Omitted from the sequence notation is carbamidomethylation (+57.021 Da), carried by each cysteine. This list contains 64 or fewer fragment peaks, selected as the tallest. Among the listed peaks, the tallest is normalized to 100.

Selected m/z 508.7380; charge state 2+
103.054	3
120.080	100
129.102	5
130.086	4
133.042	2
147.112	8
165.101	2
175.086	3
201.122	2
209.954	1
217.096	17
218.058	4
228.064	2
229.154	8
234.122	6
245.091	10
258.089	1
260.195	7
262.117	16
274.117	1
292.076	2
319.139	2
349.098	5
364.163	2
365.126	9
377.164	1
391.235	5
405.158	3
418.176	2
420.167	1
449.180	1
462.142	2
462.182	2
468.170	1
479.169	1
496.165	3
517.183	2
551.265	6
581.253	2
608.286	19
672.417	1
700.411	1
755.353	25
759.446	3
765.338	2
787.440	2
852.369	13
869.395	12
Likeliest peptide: FNFGCMLK
Confidence: secure, 99%
Competing matches: none found
Elemental formula: C46H69N11O11S2
Share of listed intensity explained: 81%
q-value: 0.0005
Specificity: one end was not made by the enzyme
Ions assigned:
imm(F): 120.080
y1-H2O: 129.102
y1-NH3: 130.086
imm(C(cam)): 133.042
y1: 147.112
int GC: 218.058
a2: 234.122
b2-NH3: 245.091
y2: 260.195
b2: 262.117
int CM: 292.076
int NFG: 319.139
int GCM: 349.098
int FGC: 365.126
y3: 391.235
int CML: 405.158
b4-NH3: 449.180
int GCML: 462.182
int NFGC: 479.169
int FGCM: 496.165
y4: 551.265
y5: 608.286
y6: 755.353
y7-NH3: 852.369
y7: 869.395

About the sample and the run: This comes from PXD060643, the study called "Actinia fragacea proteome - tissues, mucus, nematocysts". Organism(s): Actinia fragacea. Sample details: extract: SDT buffer protein extract, trypsin digest. Digestion was done with trypsin. Instrument = Q Exactive HF.